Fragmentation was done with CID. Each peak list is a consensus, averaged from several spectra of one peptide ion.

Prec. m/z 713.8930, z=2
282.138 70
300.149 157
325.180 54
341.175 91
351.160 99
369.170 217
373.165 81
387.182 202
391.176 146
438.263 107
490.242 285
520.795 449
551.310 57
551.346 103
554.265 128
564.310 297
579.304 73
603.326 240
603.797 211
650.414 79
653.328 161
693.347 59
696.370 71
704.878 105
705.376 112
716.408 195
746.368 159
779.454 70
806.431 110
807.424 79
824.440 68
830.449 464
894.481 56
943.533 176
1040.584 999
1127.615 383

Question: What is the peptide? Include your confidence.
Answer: EGLSPINLIVEDK, 99%

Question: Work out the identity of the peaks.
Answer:
  391.18 y3
  490.24 y4
  603.33 y5
  716.41 y6
  830.45 y7
  943.53 y8
  1040.58 y9
  520.80 y9^2+
  1127.62 y10
  564.31 y10^2+
  300.15 b3
  387.18 b4
  824.44 b8
  373.17 y3-18
  282.14 b3-18
  369.17 b4-18
  579.30 b6-18
  693.35 b7-18
  806.43 b8-18
  704.88 parent-18^2+
  325.18 internal PIN
  438.26 internal PINL
  551.35 internal PINLI
  650.41 internal PINLIV
  705.38 parent-18^2+ iso1
  807.42 b8-18 iso1

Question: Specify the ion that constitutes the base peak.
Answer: m/z 1040.584 represents y9, namely the last 9 residues (PINLIVEDK), charge 1+.

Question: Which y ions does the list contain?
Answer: y3, y4, y5, y6, y7, y8, y9 and y10.

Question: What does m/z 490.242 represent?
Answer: Ion: y4. m/z: 490.242. Corresponds to the last 4 residues (VEDK), charge 1+.

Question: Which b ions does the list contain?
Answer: b3, b4 and b8.